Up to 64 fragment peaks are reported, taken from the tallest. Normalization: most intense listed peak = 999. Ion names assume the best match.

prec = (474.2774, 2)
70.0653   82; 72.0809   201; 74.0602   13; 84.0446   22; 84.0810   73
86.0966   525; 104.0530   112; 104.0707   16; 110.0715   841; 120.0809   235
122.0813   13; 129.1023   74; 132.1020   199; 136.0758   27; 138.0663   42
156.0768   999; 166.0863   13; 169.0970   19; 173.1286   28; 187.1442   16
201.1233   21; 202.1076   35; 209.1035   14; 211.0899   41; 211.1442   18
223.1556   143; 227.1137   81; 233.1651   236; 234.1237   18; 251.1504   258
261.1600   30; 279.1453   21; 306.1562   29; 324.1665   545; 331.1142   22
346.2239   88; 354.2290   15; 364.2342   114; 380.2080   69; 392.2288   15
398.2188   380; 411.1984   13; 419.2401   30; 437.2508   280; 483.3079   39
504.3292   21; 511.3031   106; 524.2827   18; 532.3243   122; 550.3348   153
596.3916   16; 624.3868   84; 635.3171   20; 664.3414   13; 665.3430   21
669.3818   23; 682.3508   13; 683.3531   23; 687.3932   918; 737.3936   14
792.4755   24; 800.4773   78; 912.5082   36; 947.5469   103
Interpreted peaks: y1 156.0768, y2 227.1137, y3 324.1665, y4 437.2508, y5 550.3348, y6 687.3932, y7 800.4773, b2 261.1600, b3 398.2188, b4 511.3031, b5 624.3868, b7 792.4755, y1-H2O 138.0663, y2-H2O 209.1035, y3-H2O 306.1562, y4-H2O 419.2401, b3-H2O 380.2080, a2 233.1651, a4 483.3079, a5 596.3916, prec 947.5469, internal PA 169.0970, internal LP 211.1442, internal LH-CO 223.1556, internal LH 251.1504, internal LHI 364.2342, Imm-P 70.0653, Imm-L/I 86.0966, Imm-H 110.0715, Imm-F 120.0809
Interpretation: FLHILPAH
Posterior probability: 99%
Other contenders: none close
Calculated monoisotopic mass: 946.5389 Da
Error: +1.4 ppm
Intensity explained: 82%
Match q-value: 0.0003
Measured neutral mass: 946.540 Da
Order not fixed by the main ion series: none

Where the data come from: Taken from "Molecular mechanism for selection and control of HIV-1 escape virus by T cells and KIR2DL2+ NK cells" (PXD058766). Organisms in this study: Homo sapiens and Human immunodeficiency virus 1. Conditions of this sample: strain: CD4.221-C*12:02; material: B lymphoblastoid cells; treatment: HIV-1 NL4-3 PolV472A infection; genotype: virus Pol V472A mutant; time: 3 days post infection; extract: HLA class I peptides (W6/32 immunoprecipitation); fraction: even fraction pool. These peptides were analyzed without prior protease digestion. Acquisition was done on Q Exactive HF.